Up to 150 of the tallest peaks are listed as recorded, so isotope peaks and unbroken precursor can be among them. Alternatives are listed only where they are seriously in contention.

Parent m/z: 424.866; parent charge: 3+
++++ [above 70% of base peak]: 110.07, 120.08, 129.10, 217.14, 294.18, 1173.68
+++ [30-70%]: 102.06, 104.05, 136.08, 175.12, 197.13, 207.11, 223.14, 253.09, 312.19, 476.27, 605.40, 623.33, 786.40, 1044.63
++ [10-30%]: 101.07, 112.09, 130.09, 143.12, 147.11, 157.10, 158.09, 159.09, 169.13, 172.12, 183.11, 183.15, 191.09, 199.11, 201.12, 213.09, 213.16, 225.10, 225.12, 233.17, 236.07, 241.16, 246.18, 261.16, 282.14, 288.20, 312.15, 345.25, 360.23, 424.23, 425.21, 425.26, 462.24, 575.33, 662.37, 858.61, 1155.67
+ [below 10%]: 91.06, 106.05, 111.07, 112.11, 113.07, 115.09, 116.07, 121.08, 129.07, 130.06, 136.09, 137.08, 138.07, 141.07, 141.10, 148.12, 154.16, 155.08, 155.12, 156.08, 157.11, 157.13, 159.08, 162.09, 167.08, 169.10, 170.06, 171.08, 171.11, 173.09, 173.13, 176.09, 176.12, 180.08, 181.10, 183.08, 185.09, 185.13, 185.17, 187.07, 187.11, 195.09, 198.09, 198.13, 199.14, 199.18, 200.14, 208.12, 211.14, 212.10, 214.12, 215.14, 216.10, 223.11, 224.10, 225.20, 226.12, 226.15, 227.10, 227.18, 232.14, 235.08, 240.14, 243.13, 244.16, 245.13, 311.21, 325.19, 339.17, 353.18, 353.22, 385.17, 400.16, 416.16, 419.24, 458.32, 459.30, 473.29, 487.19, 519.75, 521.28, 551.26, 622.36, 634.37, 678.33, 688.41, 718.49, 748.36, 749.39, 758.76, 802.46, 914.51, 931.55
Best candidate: SFDHYFGMLR, near certain, 99%
Chemical formula: C59H81N15O15S
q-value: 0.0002
Source protein: phospholipase C (plcN2, A0ABY3YY99)
Protein positions: 68-77
Taxon: Streptomyces rimosus
Neutral mass: 1271.576 Da
Labelled peaks: [(104.05, "imm(M)"), (110.07, "imm(H)"), (111.07, "imm(H) M+1"), (112.09, "imm(R-NH3)"), (120.08, "imm(F)"), (121.08, "imm(F) M+1"), (136.08, "imm(Y)"), (137.08, "imm(Y) M+1"), (157.11, "y1-H2O"), (158.09, "y1-NH3"), (175.12, "y1"), (176.12, "y1 M+1"), (207.11, "a2"), (208.12, "a2 M+1"), (288.20, "y2"), (400.16, "internal FDH"), (416.16, "internal DHY"), (419.24, "y3"), (476.27, "y4"), (487.19, "b4"), (519.75, "y8++"), (623.33, "y5"), (786.40, "y6")]

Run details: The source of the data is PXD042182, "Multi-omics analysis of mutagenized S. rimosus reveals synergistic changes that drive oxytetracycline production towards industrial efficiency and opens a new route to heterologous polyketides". Source species: Streptomyces rimosus subsp. rimosus. Experimental condition: material: cells. Protein digestion was performed with trypsin. MS instrument: Q Exactive HF. Where isotope peaks gave a fragment's charge, it was converted to its singly charged m/z.